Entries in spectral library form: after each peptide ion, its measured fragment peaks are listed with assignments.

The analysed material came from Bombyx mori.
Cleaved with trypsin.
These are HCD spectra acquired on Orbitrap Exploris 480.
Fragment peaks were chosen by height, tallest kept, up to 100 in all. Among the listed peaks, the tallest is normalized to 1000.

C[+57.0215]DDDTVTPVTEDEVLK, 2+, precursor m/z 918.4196
(1562.798 36)
(1561.770 58)
(1446.760 54)
(1418.699 46)
(1331.722 119)
(1330.733 52) = y12
(1230.674 258)
(1229.677 95) = y11
(1131.604 707)
(1130.602 371) = y10
(1113.604 41)
(1087.584 76)
(1086.581 51)
(1032.574 61)
(1030.557 1000)
(1029.555 678) = y9
(1012.558 40)
(985.506 37)
(933.503 42)
(932.514 40) = y8
(909.921 53) = precursor-NH3^2
(901.406 155)
(900.908 116)
(884.457 64)
(883.454 61)
(872.412 110)
(871.416 93)
(854.407 41)
(853.411 37)
(833.431 190) = y7
(807.284 43) = b7
(801.407 42)
(790.270 53)
(789.289 41) = b7-H2O
(772.354 91)
(771.375 178)
(770.366 172)
(762.486 60)
(761.470 135)
(752.364 36)
(742.369 44)
(732.386 65) = y6
(706.244 41) = b6
(690.217 48)
(688.214 72)
(687.300 48)
(671.300 164)
(670.383 40)
(661.223 72)
(660.230 59)
(653.283 45)
(644.312 36)
(643.335 42)
(643.214 49)
(607.170 201) = b5
(603.342 89) = y5
(591.152 77)
(589.160 290) = b5-H2O
(579.172 42) = a5
(574.237 59)
(572.137 60)
(571.146 56)
(562.154 47)
(561.169 46)
(542.251 93) = internal-PVTED
(540.231 38)
(528.193 43)
(506.123 343) = b4
(489.100 45)
(488.312 116) = y4
(488.113 57) = b4-H2O
(475.170 55) = internal-TEDE
(447.134 76)
(429.127 101)
(427.224 55) = internal-PVTE
(413.166 41)
(395.235 42)
(391.095 305) = b3
(374.067 40)
(373.084 42) = b3-H2O
(359.269 50) = y3
(344.150 39) = internal-DEV
(332.112 90) = internal-DDT
(314.100 62) = internal-DDT-H2O
(298.180 65) = internal-VTP
(294.184 49)
(276.067 351) = b2
(262.089 38)
(260.200 102) = y2
(259.039 44)
(248.071 48) = a2
(230.060 93)
(201.125 73)
(197.129 49)
(185.057 105)
(175.120 61)
(173.131 36)
(169.135 53)
(157.062 47)
(153.068 38)
Estimated probability: 99%